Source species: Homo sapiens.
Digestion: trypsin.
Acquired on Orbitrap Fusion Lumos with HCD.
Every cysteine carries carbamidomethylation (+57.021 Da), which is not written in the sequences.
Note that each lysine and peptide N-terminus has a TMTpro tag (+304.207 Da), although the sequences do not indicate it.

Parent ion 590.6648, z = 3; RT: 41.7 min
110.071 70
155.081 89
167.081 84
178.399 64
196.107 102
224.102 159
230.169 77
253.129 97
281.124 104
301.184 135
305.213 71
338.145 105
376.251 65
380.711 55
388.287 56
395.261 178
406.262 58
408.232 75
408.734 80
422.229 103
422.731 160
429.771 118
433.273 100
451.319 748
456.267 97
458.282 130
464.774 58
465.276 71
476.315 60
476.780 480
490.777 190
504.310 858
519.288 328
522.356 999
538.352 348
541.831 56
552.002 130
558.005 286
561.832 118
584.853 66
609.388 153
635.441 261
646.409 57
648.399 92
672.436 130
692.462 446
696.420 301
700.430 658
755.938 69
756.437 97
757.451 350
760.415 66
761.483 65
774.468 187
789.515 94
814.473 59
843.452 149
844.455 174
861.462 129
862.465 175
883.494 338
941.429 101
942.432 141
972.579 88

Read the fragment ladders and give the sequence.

The precursor has m/z 590.6648 and charge 3+, which gives a neutral mass of 1768.973 Da.

The y ions, taken from the C-terminus, build up from water plus a proton (19.018):
y1 451.319: +432.301 = K(+304.21)
y2 522.356: +71.037 = A
y3 635.441: +113.085 = L/I
y4 692.462: +57.021 = G
y5 789.515: +97.053 = P
Beyond the last y ion, up to the whole peptide (MH+): 980.46 = residues not identified by this step

b series from the N-terminal end, starting value H+ (1.007):
b1 376.251: +375.244 = A with the terminal +304.21
b2 433.273: +57.022 = G
b3 504.310: +71.037 = A
b5 700.430: +196.120 = perhaps P + V (order unknown)
b6 757.451: +57.021 = G
b7 814.473: +57.022 = G

From b 814.473, y 789.515 and the neutral mass: 167.00 = S(+79.97)

These singly charged ions give only part of the sequence: AGA[196.120 Da]GGS[Phospho]PGLAK. Each L may be isoleucine.

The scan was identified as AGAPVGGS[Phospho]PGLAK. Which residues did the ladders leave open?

- PV: calculated 196.121, observed 196.120
Its calculated mass is 1768.973 Da, and the precursor gives 1768.973.

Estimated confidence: confident, 99%
Peaks accounted for:
155.08	internal PG
305.21	tag ion
376.25	b1
395.26	y5++
429.77	y6-H3PO4++
433.27	b2
451.32	y1
458.28	y7-H3PO4++
476.32	a3
504.31	b3
522.36	y2
558.01	prec-H3PO4+++
584.85	y10-H3PO4++
635.44	y3
672.44	a5
692.46	y4
700.43	b5
757.45	b6
789.52	y5
814.47	b7
883.49	b8-H3PO4
972.58	y8-H3PO4